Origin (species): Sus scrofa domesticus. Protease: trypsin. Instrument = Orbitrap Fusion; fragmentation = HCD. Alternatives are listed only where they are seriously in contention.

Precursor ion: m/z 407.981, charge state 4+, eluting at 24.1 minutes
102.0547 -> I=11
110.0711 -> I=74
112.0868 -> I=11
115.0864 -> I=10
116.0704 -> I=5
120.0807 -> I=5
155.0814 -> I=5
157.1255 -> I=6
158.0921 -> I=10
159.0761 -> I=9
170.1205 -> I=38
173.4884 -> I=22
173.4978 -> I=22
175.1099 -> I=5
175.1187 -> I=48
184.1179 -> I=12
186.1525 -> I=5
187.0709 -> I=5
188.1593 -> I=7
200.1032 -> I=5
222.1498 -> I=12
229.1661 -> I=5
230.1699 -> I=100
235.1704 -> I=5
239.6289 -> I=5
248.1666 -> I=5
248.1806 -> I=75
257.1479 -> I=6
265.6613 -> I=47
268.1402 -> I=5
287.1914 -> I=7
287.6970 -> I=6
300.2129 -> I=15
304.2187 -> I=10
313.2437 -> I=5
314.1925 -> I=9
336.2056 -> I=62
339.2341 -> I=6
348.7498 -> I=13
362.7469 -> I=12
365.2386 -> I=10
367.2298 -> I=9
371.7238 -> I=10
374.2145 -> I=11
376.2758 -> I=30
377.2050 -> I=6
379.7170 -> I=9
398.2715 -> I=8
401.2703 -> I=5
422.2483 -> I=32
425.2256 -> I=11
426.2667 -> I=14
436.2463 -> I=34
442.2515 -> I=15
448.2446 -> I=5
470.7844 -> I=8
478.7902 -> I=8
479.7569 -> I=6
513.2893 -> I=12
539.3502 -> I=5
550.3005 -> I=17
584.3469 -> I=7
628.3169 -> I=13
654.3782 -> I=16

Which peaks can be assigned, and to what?
- y1 +R, 175.1187
- y4²⁺ +AQR, 265.6613
- y6²⁺ +LD, 379.7170
- y8²⁺ +AE, 479.7569
- y11³⁺ +RLD, 448.2446
- b1 +[TMT6plex]-G, 287.1914
- b2²⁺ +R, 222.1498
- b4²⁺ +LD, 336.2056
- b5²⁺ +A, 371.7238
- b6²⁺ +E, 436.2463
- b8²⁺ +LD, 550.3005
- y1-NH3, 158.0921
- y2-NH3, 314.1925
- y3-NH3, 442.2515
- y4-NH3, 513.2893
- y4-NH3²⁺, 257.1479
- y5-NH3, 628.3169
- b2-NH3, 426.2667
- b3-NH3, 539.3502
- b4-NH3, 654.3782
- immonium E, 102.0547
- immonium R-NH3, 112.0868
- tag ion, 230.1699

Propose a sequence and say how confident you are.
[TMT6plex]-GRLDAELDAQRR (almost certain, 99%)

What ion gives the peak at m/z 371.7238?
Peak at m/z 371.7238, assigned b5²⁺: the first 5 residues (GRLDA), charge 2+.

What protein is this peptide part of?
IF rod domain-containing protein (A0A8D1IC22), residues 107 to 118; it is shared, with other genes numbering 9.

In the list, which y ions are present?
y1, y4, y6, y8 and y11.

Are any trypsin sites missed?
Yes, 2; the enzyme did not cut after R2 and R11.